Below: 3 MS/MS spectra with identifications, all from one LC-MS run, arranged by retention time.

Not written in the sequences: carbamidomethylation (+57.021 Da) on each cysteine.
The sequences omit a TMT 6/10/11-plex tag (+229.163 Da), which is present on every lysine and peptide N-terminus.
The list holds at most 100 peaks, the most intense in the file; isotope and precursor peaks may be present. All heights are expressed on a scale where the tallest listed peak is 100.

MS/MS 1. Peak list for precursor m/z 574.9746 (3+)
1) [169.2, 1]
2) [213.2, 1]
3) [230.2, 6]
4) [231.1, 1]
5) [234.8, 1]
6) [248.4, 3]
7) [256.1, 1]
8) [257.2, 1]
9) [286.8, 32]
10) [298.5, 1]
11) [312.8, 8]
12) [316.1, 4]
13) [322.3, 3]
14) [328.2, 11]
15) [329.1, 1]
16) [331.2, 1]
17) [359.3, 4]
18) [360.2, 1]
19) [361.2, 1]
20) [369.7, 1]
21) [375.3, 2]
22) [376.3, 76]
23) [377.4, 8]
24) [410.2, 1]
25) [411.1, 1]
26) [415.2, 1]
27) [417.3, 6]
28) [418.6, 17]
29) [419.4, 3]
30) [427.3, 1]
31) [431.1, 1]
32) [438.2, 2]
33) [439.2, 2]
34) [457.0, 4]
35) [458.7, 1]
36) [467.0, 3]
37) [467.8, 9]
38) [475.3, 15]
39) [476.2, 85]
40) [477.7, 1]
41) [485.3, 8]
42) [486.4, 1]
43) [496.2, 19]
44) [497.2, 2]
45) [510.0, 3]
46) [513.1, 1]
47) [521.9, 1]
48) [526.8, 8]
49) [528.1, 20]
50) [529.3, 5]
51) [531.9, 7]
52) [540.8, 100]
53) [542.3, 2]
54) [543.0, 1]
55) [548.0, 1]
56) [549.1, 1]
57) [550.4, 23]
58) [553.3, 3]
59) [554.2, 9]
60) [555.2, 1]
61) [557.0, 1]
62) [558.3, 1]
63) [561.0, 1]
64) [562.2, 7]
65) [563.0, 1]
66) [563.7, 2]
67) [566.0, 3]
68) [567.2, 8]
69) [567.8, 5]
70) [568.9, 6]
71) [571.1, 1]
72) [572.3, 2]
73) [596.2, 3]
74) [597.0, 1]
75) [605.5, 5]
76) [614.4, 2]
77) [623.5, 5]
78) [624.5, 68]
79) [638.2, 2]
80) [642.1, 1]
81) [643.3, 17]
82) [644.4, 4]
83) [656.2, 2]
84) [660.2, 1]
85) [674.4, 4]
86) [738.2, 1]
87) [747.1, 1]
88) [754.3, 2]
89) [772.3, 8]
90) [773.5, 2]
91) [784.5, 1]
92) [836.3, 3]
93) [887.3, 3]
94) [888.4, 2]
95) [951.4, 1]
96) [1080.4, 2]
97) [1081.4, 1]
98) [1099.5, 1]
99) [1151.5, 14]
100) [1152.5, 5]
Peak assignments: y1 at 376.3; y2 at 475.3; y3++ at 286.8; y4 at 643.3; y4++ at 322.3; y5 at 772.3; y6 at 887.3; y8++ at 550.4; y9++ at 614.4; b2 at 496.2; b3++ at 312.8; b5 at 836.3; b5++ at 418.6; b6++ at 476.2; b7 at 1080.4; b7++ at 540.8; b8 at 1151.5; y3-H2O at 554.2; b9++ or b3 at 624.5; y1 isotope at 377.4; b2 isotope at 497.2; y3-H2O isotope at 555.2; y4 isotope at 644.4; y5 isotope at 773.5; y6 isotope at 888.4; b7 isotope at 1081.4; b8 isotope at 1152.5
Top hit: EHQPDDEAPVK
Chance of being right: 0.99
PTMs: only the fixed ones
Share of listed intensity explained: 72%
Protein match: RNA helicase (PAPYR_216, A0ABQ8UV61)
Order taken from the database: E1-H2, P4-D5

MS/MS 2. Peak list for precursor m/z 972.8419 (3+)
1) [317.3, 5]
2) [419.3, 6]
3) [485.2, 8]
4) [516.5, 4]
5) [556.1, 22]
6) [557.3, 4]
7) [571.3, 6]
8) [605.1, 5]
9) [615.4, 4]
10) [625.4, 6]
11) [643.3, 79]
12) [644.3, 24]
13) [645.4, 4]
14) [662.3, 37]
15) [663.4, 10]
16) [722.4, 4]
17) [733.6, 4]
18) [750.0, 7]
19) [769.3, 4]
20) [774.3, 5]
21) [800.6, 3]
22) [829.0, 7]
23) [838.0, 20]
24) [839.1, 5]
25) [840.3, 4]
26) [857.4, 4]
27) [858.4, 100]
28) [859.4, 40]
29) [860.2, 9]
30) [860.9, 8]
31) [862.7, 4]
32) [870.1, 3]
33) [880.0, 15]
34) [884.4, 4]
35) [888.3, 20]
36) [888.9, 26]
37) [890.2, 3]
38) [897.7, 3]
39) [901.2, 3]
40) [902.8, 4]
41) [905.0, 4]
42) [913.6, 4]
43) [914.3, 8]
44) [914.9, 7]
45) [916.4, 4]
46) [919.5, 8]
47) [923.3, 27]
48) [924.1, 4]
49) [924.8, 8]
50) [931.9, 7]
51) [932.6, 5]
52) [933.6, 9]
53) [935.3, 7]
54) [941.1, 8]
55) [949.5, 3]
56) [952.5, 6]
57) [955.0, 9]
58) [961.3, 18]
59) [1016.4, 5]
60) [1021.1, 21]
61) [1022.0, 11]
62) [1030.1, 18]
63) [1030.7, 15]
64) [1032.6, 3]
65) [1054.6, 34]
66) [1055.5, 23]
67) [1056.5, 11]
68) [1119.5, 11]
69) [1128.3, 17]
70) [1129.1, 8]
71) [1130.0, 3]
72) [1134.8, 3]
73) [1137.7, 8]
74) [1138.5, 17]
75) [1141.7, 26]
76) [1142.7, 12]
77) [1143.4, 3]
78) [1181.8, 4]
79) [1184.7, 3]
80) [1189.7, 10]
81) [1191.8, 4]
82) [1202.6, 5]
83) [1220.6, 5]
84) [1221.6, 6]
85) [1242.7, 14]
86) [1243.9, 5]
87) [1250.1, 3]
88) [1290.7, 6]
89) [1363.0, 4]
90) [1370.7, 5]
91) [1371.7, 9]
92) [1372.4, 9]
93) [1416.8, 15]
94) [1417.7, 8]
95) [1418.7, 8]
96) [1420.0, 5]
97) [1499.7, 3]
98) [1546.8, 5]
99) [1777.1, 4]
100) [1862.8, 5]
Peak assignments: y3 at 419.3; y6 at 662.3; y8 at 858.4; y10 at 1054.6; y11 at 1141.7; y11++ at 571.3; y12 at 1242.7; y13 at 1370.7; y14++ at 750.0; y22++ at 1137.7; b1 at 317.3; b3 at 485.2; b4 at 556.1; b5 at 643.3; b11 at 1189.7; b12 at 1290.7; b14 at 1546.8; b15++ at 838.0; b16++ at 888.9; b19++ at 1030.1; b21++ at 1128.3; b26++ at 1371.7; b5-H2O at 625.4; b6-H2O at 722.4; b17-H2O++ at 923.3; b19-H2O++ at 1021.1; b4 isotope at 557.3; b5 isotope at 644.3; y6 isotope at 663.4; y8 isotope at 859.4; y10 isotope at 1055.5; y11 isotope at 1142.7; y12 isotope at 1243.9
Top hit: SPAASPPPPSATQQQTSPVPVGGEMIR
Chance of being right: 0.99
PTMs: only the fixed ones
Share of listed intensity explained: 60%
Protein match: Cation/H+ exchanger protein 1 (PAPYR_9702, A0ABQ8U7P9)
Order taken from the database: P2-A3, P6-A11, P18-V19, P20-V21, G22-E24, M25-I26

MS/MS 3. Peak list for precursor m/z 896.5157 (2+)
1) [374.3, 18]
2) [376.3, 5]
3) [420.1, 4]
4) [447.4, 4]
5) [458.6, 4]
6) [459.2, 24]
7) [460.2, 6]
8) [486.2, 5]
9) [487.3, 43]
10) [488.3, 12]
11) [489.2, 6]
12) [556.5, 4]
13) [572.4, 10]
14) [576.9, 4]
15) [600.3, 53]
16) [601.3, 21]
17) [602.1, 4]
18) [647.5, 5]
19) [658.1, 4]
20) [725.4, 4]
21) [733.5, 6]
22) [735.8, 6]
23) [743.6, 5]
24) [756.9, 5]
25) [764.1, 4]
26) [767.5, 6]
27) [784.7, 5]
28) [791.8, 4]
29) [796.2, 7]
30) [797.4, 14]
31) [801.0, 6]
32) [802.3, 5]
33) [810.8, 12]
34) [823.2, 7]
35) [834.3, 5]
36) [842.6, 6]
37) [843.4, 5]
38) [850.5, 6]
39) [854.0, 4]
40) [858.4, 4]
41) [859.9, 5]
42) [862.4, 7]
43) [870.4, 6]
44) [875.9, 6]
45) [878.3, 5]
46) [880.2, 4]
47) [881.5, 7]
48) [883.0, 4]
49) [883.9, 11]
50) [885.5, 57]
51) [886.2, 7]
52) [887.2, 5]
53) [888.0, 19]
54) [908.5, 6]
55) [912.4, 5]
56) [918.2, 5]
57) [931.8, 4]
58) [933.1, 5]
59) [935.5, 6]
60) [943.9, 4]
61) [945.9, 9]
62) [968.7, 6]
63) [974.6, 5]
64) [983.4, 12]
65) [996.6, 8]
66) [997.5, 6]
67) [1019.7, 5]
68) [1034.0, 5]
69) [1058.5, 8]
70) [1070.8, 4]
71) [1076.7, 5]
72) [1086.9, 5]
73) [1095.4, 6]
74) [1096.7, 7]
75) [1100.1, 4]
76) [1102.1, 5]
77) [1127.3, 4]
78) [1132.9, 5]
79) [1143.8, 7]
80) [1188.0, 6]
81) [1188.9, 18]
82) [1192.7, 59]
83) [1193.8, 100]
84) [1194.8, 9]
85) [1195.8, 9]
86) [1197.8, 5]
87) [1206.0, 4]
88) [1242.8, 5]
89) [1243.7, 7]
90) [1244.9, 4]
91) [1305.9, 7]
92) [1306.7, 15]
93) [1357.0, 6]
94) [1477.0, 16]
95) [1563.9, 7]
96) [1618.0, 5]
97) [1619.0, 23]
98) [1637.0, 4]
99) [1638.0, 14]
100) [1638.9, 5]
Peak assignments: y10 at 1192.7; y11 at 1305.9; b2 at 374.3; b3 at 487.3; b4 at 600.3; b6 at 810.8; b8 at 996.6; b9 at 1143.8; b10 at 1242.8; b13 at 1618.0; y7-NH3 at 908.5; a3 at 459.2; a4 at 572.4; b3 isotope at 488.3; b4 isotope at 601.3; b8 isotope at 997.5
Top hit: SGLLPLGEFVIFDR
Chance of being right: 0.99
PTMs: only the fixed ones
Share of listed intensity explained: 30%
Protein match: Uncharacterized protein (PAPYR_1256, A0ABQ8UTB9)
Order taken from the database: S1-G2, P5-L6, G7-E8, I11-D13

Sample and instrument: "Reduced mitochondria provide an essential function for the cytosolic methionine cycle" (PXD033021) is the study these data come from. Source organism: Paratrimastix pyriformis. Sample details: material: cells; tmt channels: differential centrifugation subcellular fractions (LOPIT). The sample was digested using trypsin. Fragmentation by CID; spectra measured on Orbitrap Fusion. Fragment tolerance: 0.5 m/z.